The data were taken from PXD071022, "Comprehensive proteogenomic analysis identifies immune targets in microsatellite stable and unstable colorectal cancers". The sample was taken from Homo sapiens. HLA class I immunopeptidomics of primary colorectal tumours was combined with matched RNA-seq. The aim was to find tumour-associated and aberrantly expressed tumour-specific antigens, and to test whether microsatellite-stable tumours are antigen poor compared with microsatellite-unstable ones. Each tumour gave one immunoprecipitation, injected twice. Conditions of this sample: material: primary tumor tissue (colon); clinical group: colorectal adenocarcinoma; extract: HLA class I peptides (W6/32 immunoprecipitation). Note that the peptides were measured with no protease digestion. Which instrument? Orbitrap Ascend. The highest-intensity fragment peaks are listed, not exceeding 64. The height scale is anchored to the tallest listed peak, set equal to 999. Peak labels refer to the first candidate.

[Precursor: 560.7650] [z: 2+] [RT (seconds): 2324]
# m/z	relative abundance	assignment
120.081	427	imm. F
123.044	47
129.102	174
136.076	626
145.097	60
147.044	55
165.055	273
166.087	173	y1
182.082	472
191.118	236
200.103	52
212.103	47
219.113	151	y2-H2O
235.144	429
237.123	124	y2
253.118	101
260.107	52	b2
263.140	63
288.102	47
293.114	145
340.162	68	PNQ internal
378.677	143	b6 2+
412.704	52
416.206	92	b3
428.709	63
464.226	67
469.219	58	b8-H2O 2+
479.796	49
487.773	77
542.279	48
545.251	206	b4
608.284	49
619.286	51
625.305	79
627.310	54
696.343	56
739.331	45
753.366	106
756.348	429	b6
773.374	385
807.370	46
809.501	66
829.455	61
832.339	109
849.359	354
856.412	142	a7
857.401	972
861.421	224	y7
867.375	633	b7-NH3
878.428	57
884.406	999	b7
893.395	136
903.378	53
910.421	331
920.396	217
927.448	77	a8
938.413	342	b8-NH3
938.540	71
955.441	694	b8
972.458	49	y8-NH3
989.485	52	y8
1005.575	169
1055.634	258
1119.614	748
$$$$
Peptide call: MQREPNQAF
Match probability: 0.99
Modifications: none | Elemental formula: C47H73N15O15S | Calculated mass: 1119.5131 Da | Precursor mass error: +2.1 ppm | Explained intensity: 40% | Cleavages seen: 7 of 8 | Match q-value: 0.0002 | Protein's organism: Homo sapiens | Residues the ladder does not order: P5-N6